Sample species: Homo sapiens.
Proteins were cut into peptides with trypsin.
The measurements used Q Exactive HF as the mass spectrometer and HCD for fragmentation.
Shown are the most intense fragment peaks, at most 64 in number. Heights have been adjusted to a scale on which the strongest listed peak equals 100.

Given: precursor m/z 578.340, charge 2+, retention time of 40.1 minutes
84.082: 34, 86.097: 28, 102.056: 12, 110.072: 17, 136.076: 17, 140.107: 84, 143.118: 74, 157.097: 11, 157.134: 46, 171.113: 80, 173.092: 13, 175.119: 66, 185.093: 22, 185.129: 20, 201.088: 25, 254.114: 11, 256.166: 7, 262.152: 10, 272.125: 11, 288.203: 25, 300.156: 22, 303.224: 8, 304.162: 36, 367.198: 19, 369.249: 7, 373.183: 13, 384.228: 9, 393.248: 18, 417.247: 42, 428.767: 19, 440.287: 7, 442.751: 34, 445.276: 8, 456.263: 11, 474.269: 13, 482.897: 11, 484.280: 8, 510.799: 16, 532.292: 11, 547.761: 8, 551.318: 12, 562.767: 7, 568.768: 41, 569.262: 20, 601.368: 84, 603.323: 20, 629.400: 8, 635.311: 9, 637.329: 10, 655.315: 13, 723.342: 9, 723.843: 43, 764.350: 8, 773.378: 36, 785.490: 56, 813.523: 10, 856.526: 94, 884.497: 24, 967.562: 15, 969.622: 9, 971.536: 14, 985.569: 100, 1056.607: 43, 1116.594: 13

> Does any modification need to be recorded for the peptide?
Yes, this peptide has propionylation on K5 and propionylation on K6.

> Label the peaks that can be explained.
175.119 y(1); 304.162 y(2); 417.247 y(3); 601.368 y(4); 785.490 y(5); 393.248 y(5)^2; 856.526 y(6); 428.767 y(6)^2; 985.569 y(7); 1056.607 y(8); 171.113 b(2); 300.156 b(3); 967.562 y(7)-H2O; 484.280 y(7)-H2O^2; 143.118 a(2); 173.092 int AE-CO; 201.088 int AE; 254.114 int AEA-H2O; 256.166 int AK(prop); 272.125 int AEA; 369.249 int K(prop)K(prop); 440.287 int AK(prop)K(prop); 86.097 imm(L/I); 102.056 imm(E)

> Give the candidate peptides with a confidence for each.
VAEAK(prop)K(prop)IER
Posterior probability: 90%

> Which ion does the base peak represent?
Ion: y(7). m/z: 985.569. Corresponds to the last 7 residues (EAKKIER), charge 1+.